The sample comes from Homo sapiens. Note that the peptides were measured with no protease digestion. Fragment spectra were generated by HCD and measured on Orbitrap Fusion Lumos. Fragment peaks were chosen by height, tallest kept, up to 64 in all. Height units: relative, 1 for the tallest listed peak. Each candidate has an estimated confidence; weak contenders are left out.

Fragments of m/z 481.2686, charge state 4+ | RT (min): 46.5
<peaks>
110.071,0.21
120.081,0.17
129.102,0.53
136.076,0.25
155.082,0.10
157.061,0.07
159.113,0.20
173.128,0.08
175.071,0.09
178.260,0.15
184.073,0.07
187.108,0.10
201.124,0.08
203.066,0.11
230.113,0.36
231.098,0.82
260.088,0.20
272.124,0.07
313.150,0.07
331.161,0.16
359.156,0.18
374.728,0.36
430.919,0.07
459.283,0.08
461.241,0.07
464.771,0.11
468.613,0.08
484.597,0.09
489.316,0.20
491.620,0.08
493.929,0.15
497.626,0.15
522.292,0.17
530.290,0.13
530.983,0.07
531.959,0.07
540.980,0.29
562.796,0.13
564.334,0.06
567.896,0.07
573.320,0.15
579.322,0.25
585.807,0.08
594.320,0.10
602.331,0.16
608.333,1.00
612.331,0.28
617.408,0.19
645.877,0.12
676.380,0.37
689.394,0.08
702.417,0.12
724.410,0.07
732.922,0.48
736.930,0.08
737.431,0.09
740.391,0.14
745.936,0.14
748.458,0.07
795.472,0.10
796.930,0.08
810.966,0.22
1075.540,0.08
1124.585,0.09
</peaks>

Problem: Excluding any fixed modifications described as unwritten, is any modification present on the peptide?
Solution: No, none.

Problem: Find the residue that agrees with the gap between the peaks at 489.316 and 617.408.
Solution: The observed gap, 128.092, agrees with the residue mass of lysine (K), 128.095.

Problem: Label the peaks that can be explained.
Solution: 489.32 y4, 617.41 y5, 374.73 y6++, 1124.59 y9, 562.80 y9++, 612.33 y10++, 676.38 y11++, 732.92 y12++, 810.97 y14++, 540.98 y14+++, 579.32 y15+++, 608.33 y16+++, 187.11 b2, 359.16 b4, 530.29 b10++, 724.41 y12-NH3++, 159.11 a2, 331.16 a4, 175.07 internal-SD-CO, 203.07 internal-SD, 260.09 internal-SDG, 272.12 internal-DGV, 120.08 imm(F)

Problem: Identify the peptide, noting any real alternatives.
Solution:
* VSDGVIKVFNDMKVRKS, probability 0.99